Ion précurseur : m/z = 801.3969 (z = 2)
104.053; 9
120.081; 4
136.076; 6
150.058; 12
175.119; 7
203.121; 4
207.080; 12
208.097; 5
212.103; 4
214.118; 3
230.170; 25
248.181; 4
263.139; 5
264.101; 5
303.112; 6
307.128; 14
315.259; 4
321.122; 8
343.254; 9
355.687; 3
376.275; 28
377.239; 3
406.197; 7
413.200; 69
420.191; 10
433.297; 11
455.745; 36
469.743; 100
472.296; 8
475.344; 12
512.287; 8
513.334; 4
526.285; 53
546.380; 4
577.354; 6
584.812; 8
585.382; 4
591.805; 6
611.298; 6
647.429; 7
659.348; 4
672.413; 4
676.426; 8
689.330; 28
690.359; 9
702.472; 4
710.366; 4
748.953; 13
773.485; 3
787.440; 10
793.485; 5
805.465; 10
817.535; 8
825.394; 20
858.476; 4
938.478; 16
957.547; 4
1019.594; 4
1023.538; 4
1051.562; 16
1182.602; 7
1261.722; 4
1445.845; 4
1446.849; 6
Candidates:
* [+229.1629]-EHDVDILMVGGGM (confidence 99%)
Modified residues: a TMT 6/10/11-plex tag on the N-terminus | Formula: C65[13C]4H113N16[15N]O22S2 | Bonds covered: 10 of 12 | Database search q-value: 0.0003 | Species: Oceanidesulfovibrio marinus
Marked peaks:
104.053; 9 (immonium M)
120.081; 4 (unassigned)
136.076; 6 (unassigned)
150.058; 12 (y1)
175.119; 7 (unassigned)
203.121; 4 (unassigned)
207.080; 12 (y2)
208.097; 5 (unassigned)
212.103; 4 (unassigned)
214.118; 3 (internal VGG)
230.170; 25 (whole tag)
248.181; 4 (unassigned)
263.139; 5 (unassigned)
264.101; 5 (y3)
303.112; 6 (y4-H2O)
307.128; 14 (unassigned)
315.259; 4 (unassigned)
321.122; 8 (y4)
343.254; 9 (unassigned)
355.687; 3 (unassigned)
376.275; 28 (unassigned)
377.239; 3 (unassigned)
406.197; 7 (unassigned)
413.200; 69 (unassigned)
420.191; 10 (y5)
433.297; 11 (unassigned)
455.745; 36 (unassigned)
469.743; 100 (b6++)
472.296; 8 (unassigned)
475.344; 12 (unassigned)
512.287; 8 (unassigned)
513.334; 4 (unassigned)
526.285; 53 (b7++)
546.380; 4 (unassigned)
577.354; 6 (unassigned)
584.812; 8 (unassigned)
585.382; 4 (unassigned)
591.805; 6 (b8++)
611.298; 6 (b3)
647.429; 7 (unassigned)
659.348; 4 (unassigned)
672.413; 4 (unassigned)
676.426; 8 (unassigned)
689.330; 28 (unassigned)
690.359; 9 (unassigned)
702.472; 4 (unassigned)
710.366; 4 (b4)
748.953; 13 (unassigned)
773.485; 3 (unassigned)
787.440; 10 (unassigned)
793.485; 5 (unassigned)
805.465; 10 (unassigned)
817.535; 8 (unassigned)
825.394; 20 (b5)
858.476; 4 (unassigned)
938.478; 16 (b6)
957.547; 4 (unassigned)
1019.594; 4 (unassigned)
1023.538; 4 (unassigned)
1051.562; 16 (b7)
1182.602; 7 (b8)
1261.722; 4 (unassigned)
1445.845; 4 (unassigned)
1446.849; 6 (unassigned)

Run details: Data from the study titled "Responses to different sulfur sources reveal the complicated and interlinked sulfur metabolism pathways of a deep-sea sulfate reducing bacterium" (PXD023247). The sample under study is from Oceanidesulfovibrio marinus. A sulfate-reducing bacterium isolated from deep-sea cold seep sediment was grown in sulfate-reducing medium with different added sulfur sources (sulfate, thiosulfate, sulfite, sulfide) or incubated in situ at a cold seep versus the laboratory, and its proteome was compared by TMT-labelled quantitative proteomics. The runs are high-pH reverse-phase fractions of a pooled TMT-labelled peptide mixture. Protein cleavage by trypsin. The instrument in this experiment was Q Exactive Plus; ions were fragmented by HCD.